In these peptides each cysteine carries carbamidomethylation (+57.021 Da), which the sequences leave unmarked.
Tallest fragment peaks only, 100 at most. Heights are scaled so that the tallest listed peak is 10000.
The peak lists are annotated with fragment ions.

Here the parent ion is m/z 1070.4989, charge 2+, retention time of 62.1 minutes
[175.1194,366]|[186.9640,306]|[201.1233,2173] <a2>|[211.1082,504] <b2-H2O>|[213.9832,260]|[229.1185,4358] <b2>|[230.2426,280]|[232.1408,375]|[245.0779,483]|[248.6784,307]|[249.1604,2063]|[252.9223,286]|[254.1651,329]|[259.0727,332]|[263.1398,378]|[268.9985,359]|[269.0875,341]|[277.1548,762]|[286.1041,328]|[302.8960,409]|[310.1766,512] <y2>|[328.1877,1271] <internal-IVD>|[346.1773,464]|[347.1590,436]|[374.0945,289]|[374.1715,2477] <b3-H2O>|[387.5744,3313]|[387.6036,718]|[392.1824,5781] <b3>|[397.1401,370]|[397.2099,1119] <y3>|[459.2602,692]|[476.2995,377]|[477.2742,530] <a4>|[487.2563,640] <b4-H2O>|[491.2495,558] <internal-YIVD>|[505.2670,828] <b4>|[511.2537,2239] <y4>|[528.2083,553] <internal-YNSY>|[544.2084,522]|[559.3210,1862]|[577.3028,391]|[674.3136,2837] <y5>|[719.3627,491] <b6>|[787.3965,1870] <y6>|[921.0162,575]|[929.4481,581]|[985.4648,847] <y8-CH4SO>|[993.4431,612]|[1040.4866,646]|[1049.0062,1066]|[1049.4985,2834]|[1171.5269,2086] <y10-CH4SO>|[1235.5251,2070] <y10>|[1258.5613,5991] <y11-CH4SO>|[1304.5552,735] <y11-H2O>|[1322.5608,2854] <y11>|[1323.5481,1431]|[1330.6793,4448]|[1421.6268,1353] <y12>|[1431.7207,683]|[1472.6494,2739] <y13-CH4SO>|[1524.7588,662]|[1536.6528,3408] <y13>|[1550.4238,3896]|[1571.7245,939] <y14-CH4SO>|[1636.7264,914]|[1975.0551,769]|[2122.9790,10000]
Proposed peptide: EVYIVDVSGEM(ox)DLYNSYK
Estimated probability: 0.99
Other candidates: n/a
Modified residues: oxidation on M11
Chemical formula: C95H142N20O34S
Theoretical neutral mass: 2138.9718 Da
Precursor error: +5.3 ppm
Share of listed intensity explained: 53%
Bond coverage: 12 of 17
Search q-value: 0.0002
Protein: Anti-sigma factor antagonist (FUT82_07460, A0A0B7H111)
Measured neutral mass: 2138.983 Da
Stretches of unproven order: E1-V2, G9-D12, Y17-K18

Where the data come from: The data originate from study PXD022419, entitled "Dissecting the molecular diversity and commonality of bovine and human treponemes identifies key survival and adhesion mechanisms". Proteins were cut into peptides with trypsin. The peptides were measured on Q Exactive.